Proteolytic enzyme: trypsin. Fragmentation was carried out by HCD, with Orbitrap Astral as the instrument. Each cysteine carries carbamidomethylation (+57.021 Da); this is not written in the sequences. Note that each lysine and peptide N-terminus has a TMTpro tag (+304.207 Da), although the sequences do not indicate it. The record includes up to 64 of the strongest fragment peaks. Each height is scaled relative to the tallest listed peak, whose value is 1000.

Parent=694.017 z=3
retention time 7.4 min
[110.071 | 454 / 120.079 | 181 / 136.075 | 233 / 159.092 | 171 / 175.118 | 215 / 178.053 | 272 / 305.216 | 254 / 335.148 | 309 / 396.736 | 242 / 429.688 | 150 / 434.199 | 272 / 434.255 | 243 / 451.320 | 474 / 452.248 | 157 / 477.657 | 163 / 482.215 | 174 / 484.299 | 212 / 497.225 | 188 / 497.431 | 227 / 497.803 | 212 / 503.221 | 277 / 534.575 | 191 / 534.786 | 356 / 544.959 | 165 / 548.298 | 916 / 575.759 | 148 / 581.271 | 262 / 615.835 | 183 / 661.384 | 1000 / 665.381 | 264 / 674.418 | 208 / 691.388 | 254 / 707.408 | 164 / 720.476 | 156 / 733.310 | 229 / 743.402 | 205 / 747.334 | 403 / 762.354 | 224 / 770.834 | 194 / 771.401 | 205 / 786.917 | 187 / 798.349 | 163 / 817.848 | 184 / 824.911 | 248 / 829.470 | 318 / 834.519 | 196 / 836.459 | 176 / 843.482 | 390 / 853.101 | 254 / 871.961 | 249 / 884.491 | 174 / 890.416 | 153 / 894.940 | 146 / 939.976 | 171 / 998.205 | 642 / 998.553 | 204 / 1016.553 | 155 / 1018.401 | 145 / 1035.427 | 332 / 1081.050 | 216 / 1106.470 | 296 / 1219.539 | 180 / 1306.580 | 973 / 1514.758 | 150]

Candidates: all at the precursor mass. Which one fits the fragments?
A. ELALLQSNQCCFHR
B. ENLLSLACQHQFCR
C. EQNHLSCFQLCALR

ENLLSLACQHQFCR, listed as B. Match counts for b and y ions: 2 for A, 11 for B and 2 for C.

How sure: confident
Peaks accounted for: 110.071 [imm(H)], 120.079 [imm(F)], 175.118 [y1], 305.216 [intact tag], 335.148 [y2], 429.688 [y6-NH3^2+], 434.255 [b1], 482.215 [y3], 548.298 [b2], 661.384 [b3], 747.334 [y5], 843.482 [b5-H2O], 1018.401 [y7-NH3], 1035.427 [y7], 1106.470 [y8], 1219.539 [y9], 1306.580 [y10]